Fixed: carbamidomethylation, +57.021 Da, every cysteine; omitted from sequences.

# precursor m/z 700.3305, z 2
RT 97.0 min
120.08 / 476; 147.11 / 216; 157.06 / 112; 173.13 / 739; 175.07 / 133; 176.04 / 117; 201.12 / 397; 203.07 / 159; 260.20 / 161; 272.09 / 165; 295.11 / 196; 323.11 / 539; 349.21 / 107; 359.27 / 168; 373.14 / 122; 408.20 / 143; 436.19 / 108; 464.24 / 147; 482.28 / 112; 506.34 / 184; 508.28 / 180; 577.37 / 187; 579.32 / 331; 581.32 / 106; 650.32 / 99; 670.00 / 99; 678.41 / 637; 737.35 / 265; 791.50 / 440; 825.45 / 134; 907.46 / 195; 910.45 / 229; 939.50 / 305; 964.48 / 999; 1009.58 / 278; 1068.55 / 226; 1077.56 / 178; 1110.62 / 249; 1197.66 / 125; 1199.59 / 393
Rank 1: (fo)-M(ox)FIGGLSWDTTK (prob. 0.90)
PTMs: formylation on the N-terminus and oxidation on M1; Calculated monoisotopic mass: 1398.6490 Da; Bond coverage: 9 of 11; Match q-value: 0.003; Protein: Heterogeneous nuclear ribonucleoprotein D0 (HNRNPD, Q14103); Position in protein: 99-110; Organism: Homo sapiens; Observed mass: 1398.646 Da; Residues the ladder does not order: G5-L6
Peak assignments: [(147.11, "y1"), (349.21, "y3"), (464.24, "y4"), (650.32, "y5"), (737.35, "y6"), (907.46, "y8"), (964.48, "y9"), (1077.56, "y10"), (176.04, "b1"), (323.11, "b2"), (436.19, "b3"), (295.11, "a2"), (408.20, "a3"), (120.08, "imm(F)")]

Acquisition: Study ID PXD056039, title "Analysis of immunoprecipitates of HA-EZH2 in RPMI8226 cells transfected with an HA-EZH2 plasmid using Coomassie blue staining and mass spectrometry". The sample comes from Homo sapiens. Sample conditions: strain: RPMI8226; material: myeloma cell line immunoprecipitate; genotype: transfected with HA-EZH2 plasmid; treatment: anti-HA immunoprecipitation (bait HA-EZH2); extract: anti-HA immunoprecipitate, SDS-PAGE gel band, trypsin digest. Proteins were subjected to digestion with trypsin. The instrument in this experiment was LTQ Orbitrap; ions were fragmented by HCD.